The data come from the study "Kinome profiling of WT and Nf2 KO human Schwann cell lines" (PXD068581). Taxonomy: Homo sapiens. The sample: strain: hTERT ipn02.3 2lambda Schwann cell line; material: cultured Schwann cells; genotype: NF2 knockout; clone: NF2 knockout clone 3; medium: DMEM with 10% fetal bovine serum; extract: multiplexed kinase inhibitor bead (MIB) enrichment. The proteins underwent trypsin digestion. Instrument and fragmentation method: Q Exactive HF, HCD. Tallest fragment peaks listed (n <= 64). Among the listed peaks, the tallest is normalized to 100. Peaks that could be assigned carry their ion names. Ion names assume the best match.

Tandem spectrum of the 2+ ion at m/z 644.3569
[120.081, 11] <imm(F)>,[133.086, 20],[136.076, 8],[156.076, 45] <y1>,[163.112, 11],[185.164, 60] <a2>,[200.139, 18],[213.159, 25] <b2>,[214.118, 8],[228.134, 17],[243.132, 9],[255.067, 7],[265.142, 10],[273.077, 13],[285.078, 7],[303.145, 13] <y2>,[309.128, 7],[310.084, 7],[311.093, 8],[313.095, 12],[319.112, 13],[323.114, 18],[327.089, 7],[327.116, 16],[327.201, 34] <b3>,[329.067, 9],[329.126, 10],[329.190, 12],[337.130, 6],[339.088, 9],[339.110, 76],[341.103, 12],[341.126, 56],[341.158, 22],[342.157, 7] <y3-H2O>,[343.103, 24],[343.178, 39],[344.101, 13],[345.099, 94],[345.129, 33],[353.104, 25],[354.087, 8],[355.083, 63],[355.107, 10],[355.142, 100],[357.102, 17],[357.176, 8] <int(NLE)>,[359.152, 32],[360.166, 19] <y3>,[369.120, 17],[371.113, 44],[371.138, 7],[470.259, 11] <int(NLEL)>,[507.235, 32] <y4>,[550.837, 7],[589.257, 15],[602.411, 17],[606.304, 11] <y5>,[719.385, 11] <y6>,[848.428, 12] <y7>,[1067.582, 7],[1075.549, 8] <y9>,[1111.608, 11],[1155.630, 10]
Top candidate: IVNLELVFGFH
How sure: high, 99%
PTMs: none; Molecular formula: C63H94N14O15; Monoisotopic mass: 1286.7023 Da; Precursor error: -2.4 ppm; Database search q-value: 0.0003; Protein match: Mitogen-activated protein kinase kinase kinase 20 (MAP3K20, Q9NYL2); Location: 435-445; Cleavage: one end was not made by the enzyme